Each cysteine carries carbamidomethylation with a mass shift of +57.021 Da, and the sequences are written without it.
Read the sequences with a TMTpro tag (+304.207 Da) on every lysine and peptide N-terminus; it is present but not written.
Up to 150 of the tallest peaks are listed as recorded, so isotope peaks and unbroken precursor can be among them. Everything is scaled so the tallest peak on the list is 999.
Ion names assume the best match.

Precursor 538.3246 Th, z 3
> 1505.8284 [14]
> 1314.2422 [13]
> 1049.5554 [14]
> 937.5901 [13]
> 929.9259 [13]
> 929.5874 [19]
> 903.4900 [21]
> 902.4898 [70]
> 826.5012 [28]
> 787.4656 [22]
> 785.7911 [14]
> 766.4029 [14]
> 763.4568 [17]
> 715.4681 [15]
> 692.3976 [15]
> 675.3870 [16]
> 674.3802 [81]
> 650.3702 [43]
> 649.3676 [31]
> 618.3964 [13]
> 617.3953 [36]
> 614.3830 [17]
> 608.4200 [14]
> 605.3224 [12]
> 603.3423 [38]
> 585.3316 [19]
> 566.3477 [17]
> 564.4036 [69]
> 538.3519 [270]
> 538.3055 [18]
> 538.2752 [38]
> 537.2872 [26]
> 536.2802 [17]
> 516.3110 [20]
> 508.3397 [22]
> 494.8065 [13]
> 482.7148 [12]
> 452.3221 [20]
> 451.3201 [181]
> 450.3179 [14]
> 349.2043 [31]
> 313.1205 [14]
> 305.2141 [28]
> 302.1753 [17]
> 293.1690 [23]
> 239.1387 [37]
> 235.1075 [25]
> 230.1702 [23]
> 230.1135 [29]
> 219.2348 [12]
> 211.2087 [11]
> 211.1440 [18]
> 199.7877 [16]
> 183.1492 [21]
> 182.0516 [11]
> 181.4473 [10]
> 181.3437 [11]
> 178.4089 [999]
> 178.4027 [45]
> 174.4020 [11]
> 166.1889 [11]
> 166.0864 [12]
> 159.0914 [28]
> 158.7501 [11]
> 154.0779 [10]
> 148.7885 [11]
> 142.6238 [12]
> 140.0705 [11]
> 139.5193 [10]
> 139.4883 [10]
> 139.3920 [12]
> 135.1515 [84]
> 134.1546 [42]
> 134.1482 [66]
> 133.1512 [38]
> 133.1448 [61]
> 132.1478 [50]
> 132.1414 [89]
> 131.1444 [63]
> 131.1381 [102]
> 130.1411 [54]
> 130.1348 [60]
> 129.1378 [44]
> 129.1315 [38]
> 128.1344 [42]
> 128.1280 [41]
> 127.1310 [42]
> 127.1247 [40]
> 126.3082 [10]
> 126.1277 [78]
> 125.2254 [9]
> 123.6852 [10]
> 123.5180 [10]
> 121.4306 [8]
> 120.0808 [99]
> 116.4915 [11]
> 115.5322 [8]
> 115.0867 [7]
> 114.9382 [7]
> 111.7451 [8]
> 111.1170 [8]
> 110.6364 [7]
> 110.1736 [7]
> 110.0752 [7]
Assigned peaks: immonium F 120.0808, reporter 126.1277, reporter 127.1247, reporter 127.1310, reporter 128.1280, reporter 128.1344, reporter 129.1315, reporter 129.1378, reporter 130.1348, reporter 130.1411, reporter 131.1381, reporter 131.1444, reporter 132.1414, reporter 132.1478, reporter 133.1448, reporter 133.1512, reporter 134.1482, reporter 134.1546, reporter 135.1515, tag ion 305.2141, y1 451.3201, y1 isotope 452.3221, b2 516.3110, y2 564.4036, b3-H2O 585.3316, b3 603.3423, b4 674.3802, b4 isotope 675.3870, b5 787.4656, y4 826.5012, b6 902.4898, b6 isotope 903.4900, b7 1049.5554
Rank 1: PNSALDFLK
Posterior probability: 0.99
Other contenders: -
Calculated monoisotopic mass: 1611.9481 Da
Error: +2.4 ppm
Explained intensity: 43%
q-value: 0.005
Source protein: c-Myc-binding protein (MYCBP, Q99417)
Position in protein: 41-49
Protein's organism: Homo sapiens
Order taken from the database: P1-N2

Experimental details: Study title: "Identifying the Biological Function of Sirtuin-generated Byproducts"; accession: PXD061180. The sample was prepared from Homo sapiens. Experimental condition: strain: HCT116; material: cell lysate; extract: soluble fraction after 48-58 °C heat gradient; multiplexed treatments: water control, O-acetyl-ADP-ribose, ADP-ribose, nicotinamide, NAD, AMP (1 mM each). Digestion protease: trypsin. Which instrument and fragmentation? Orbitrap Fusion Lumos and HCD.